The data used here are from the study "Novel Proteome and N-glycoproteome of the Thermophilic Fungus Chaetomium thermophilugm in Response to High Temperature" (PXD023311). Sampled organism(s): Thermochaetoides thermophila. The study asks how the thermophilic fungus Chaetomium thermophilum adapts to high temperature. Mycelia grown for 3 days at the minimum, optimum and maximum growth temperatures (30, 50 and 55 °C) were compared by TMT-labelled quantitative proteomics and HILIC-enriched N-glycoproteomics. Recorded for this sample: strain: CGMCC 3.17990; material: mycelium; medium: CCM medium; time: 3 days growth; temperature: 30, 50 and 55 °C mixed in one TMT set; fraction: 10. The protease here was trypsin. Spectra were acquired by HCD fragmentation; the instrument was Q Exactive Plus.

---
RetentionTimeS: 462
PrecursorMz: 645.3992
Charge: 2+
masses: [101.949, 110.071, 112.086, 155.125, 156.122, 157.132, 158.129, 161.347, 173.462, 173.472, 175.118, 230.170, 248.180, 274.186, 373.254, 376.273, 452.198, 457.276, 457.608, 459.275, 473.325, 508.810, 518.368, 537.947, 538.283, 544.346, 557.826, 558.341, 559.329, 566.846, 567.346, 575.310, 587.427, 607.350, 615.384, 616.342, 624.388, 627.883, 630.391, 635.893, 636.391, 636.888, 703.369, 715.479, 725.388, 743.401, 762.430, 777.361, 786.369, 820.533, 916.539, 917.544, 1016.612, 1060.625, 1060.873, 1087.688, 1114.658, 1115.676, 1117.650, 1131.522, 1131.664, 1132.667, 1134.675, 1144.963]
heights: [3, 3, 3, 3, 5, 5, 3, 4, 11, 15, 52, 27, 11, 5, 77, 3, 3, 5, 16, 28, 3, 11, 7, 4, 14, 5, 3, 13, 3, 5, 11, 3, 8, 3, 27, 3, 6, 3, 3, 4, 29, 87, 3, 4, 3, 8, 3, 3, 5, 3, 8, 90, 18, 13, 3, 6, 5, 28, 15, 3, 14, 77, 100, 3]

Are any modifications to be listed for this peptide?
Yes, the peptide carries a TMT 6/10/11-plex tag on the N-terminus and a TMT 6/10/11-plex tag on K1.

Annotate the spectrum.
175.118 = y1, 274.186 = y2, 373.254 = y3, 575.310 = y5, 703.369 = y6, 587.427 = b1, 715.479 = b2, 917.544 = b4, 459.275 = b4^2, 1016.612 = b5, 508.810 = b5^2, 1115.676 = b6, 558.341 = b6^2, 1087.688 = a6, 636.391 = parent-H2O^2, 636.888 = parent-NH3^2, 112.086 = imm(R-NH3), 230.170 = tag ion

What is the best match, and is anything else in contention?
(tmt)-K(tmt)QSDVVR [90%]

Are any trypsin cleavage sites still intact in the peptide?
The number of missed sites is 1: after K1.